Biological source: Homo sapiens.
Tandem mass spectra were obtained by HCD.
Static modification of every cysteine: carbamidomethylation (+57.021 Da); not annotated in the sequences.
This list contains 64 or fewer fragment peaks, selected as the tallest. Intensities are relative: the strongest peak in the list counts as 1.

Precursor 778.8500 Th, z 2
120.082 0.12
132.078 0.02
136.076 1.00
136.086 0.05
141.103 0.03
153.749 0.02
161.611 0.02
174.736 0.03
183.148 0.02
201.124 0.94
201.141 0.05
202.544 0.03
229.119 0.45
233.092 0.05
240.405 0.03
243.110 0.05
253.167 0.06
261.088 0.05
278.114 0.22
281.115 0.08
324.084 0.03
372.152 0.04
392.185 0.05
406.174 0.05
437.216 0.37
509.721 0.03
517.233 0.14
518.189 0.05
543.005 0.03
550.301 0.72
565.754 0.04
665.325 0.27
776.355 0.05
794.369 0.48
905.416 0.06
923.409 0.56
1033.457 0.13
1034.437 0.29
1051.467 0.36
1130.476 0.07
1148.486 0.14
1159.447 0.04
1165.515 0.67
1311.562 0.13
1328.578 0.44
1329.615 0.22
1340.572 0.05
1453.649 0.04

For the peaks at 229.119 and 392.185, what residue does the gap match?
The two peaks differ by 163.066; this matches tyrosine (Y), residue mass 163.063.

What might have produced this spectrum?
DIYNQEEDLRFD
Certainty: secure

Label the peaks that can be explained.
281.12 is y(2)+; 437.22 is y(3)+; 550.30 is y(4)+; 665.33 is y(5)+; 794.37 is y(6)+; 923.41 is y(7)+; 1051.47 is y(8)+; 1165.52 is y(9)+; 1328.58 is y(10)+; 229.12 is b(2)+; 392.19 is b(3)+; 776.36 is y(6)-H2O+; 1033.46 is y(8)-H2O+; 1034.44 is y(8)-NH3+; 517.23 is y(8)-H2O++; 1148.49 is y(9)-NH3+; 1311.56 is y(10)-NH3+; 201.12 is a(2)+; 243.11 is int NQ; 278.11 is int YN; 372.15 is int NQE; 406.17 is int YNQ; 120.08 is imm. F; 136.08 is imm. Y

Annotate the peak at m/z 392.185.
The peak at m/z 392.185 is assigned to b(3)+, which represents the first 3 residues (DIY), charge 1+.